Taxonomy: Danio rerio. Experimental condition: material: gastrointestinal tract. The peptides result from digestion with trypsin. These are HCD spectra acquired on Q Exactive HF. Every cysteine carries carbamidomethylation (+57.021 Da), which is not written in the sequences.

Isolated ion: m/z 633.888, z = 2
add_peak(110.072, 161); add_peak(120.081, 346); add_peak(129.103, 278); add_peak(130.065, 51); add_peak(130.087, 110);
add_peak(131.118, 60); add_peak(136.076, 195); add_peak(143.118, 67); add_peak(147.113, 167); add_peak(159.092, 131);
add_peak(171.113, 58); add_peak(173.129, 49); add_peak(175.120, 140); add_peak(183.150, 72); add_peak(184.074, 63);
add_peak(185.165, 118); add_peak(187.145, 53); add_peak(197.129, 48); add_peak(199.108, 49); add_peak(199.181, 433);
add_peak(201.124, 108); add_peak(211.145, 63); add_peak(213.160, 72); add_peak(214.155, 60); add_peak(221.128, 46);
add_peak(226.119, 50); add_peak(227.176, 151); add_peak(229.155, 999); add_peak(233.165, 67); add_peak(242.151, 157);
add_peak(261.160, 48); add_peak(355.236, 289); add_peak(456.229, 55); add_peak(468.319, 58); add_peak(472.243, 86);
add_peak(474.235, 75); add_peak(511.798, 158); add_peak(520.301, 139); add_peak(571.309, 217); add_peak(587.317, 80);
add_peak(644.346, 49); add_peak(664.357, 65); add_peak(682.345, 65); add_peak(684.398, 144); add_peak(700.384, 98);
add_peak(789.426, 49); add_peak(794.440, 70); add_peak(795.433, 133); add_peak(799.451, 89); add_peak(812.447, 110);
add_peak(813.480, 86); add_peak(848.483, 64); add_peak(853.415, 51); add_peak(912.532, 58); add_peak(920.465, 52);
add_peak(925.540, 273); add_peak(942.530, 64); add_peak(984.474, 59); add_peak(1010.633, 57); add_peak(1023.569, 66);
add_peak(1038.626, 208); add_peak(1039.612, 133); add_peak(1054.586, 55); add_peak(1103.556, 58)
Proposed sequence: LIQLVDKDLPL
Confidence in the match: very high
Close rivals: none in contention
Mods: none
Formula: C59H103N13O17
Calculated mass: 1265.7595 Da
Backbone bonds with an ion: 6 of 10
Source protein: Acid ceramidase (asah1b, Q6PH71)
Position in protein: 93-103
Taxon: Danio rerio
Peptide ends: one end was not made by the enzyme
Stretches of unproven order: D6-D8, P10-L11
Assignments: 199.181 a2+; 211.145 y2-H2O+; 227.176 b2+; 229.155 y2+; 355.236 b3+; 468.319 b4+; 472.243 int. DKDL; 511.798 y9-H2O++; 700.384 y6+; 799.451 y7+; 912.532 y8+; 925.540 b8+; 1010.633 a9+; 1023.569 y9-NH3+; 1038.626 b9+